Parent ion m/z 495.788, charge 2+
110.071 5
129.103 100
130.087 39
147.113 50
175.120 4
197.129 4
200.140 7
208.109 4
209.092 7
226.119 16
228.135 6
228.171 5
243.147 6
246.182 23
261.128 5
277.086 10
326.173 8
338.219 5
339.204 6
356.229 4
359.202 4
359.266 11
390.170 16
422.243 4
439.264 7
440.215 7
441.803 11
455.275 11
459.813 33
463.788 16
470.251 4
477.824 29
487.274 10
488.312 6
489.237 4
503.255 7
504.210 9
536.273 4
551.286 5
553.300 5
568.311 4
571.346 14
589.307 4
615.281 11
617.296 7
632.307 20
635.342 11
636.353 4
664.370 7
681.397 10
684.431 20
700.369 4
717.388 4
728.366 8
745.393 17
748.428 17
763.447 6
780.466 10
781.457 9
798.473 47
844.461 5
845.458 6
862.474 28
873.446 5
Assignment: KNLM[Oxidation]EIVK
How sure: high
Calculated mass: 989.5580 Da
Cleavages seen: 7 of 7
Source protein: AP-3 complex subunit delta-1 (AP3D1, O14617)
Position in protein: 371-378
Organism: Homo sapiens
Residues the ladder does not order: none
Matched peaks: y1-H2O = 129.103 | y1-NH3 = 130.087 | y1 = 147.113 | b2-NH3 = 226.119 | y2-H2O = 228.171 | b2 = 243.147 | y2 = 246.182 | b3-H2O = 338.219 | b3-NH3 = 339.204 | b3 = 356.229 | y3 = 359.266 | internal LM[Oxidation]E = 390.170 | b4-CH4SO = 439.264 | prec-CH4SO^2 = 463.788 | prec-NH3^2 = 487.274 | y4 = 488.312 | internal M[Oxidation]EIV = 489.237 | internal LM[Oxidation]EI = 503.255 | internal NLM[Oxidation]E = 504.210 | b5-CH4SO = 568.311 | y5-CH4SO = 571.346 | b5-NH3 = 615.281 | b5 = 632.307 | y5 = 635.342 | b6-CH4SO = 681.397 | y6-CH4SO = 684.431 | b6-NH3 = 728.366 | b6 = 745.393 | y6 = 748.428 | b7-CH4SO = 780.466 | y7-CH4SO = 798.473 | b7 = 844.461 | y7 = 862.474

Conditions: The sample originates from Homo sapiens. Enzyme used for proteolysis: trypsin. MS2 fragmentation method: HCD.